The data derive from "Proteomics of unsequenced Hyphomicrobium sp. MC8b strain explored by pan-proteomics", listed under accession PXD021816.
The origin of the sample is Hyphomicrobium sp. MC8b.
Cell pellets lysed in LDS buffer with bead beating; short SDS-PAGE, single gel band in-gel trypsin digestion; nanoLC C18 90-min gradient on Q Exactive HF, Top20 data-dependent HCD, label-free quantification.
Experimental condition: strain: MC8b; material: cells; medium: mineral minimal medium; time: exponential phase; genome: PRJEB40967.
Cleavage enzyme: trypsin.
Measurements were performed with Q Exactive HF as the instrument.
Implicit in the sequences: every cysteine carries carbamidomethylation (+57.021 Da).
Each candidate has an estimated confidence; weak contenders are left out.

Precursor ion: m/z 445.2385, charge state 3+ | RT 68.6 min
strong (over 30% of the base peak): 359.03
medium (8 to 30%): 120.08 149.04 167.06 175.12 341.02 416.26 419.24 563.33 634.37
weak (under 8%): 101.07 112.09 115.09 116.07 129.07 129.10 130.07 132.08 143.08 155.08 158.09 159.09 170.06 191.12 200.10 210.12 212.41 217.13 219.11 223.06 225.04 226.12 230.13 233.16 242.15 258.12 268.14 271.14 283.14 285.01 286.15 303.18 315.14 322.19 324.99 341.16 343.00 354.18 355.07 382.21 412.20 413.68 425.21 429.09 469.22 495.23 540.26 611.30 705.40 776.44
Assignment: WAGAATAAAFLQR
Probability: 99%
Calculated monoisotopic mass: 1332.6939 Da; Share of listed intensity explained: 33%; From protein: Probable cytosol aminopeptidase (pepA, A0A1I7NWD3)
Fragment assignments: 101.07 is immonium Q | 112.09 is immonium R-17 | 120.08 is immonium F | 158.09 is y(1)-17 | 159.09 is immonium W | 175.12 is y(1) | 200.10 is internal AGA | 230.13 is a(2) | 258.12 is b(2) | 271.14 is internal AGAA | 286.15 is y(2)-17 | 303.18 is y(2) | 315.14 is b(3) | 416.26 is y(3) | 540.26 is b(6)-18 | 563.33 is y(4) | 611.30 is b(7)-18 | 634.37 is y(5) | 705.40 is y(6) | 776.44 is y(7)